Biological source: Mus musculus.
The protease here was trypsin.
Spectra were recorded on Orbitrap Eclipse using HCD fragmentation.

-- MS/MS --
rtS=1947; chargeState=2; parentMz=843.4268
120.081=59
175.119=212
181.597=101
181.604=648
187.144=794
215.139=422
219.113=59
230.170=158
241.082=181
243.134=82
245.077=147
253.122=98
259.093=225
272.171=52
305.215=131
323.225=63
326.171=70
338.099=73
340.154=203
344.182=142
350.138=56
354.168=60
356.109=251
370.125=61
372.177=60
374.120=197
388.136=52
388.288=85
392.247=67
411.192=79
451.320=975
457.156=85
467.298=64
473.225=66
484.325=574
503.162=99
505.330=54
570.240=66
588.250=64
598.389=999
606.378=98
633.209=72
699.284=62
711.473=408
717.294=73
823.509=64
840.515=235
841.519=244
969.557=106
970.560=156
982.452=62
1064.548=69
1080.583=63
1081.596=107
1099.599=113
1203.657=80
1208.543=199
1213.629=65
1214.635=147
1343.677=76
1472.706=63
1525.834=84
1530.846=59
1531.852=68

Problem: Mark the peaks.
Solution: imm F 120.08, a2 187.14, b2 215.14, int. EE-18 241.08, int. LE 243.13, int. ED 245.08, int. EE 259.09, intact tag 305.22, b3-18 326.17, b3 344.18, int. LEE-18 354.17, int. EED-18 356.11, int. EEE-18 370.13, int. LEE 372.18, int. EED 374.12, int. EEE 388.14, y1 451.32, b4 473.23, int. EEDE 503.16, b5-18 570.24, b5 588.25, y2 598.39, b6-18 699.28, y3 711.47, b6 717.29, y4 840.52, y4+i 841.52, y5 969.56, y6-18 1080.58, y7 1213.63

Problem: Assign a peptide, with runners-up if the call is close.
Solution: TLEEDEEELFK[+304.2071] [near certain]

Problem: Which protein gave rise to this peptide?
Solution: Ran-specific GTPase-activating protein (Ranbp1, P34022), residues 40 to 50.

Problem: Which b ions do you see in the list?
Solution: b2, b3, b4, b5 and b6.

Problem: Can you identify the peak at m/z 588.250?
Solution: m/z 588.250 corresponds to b5, i.e. the first 5 residues (TLEED), charge 1+.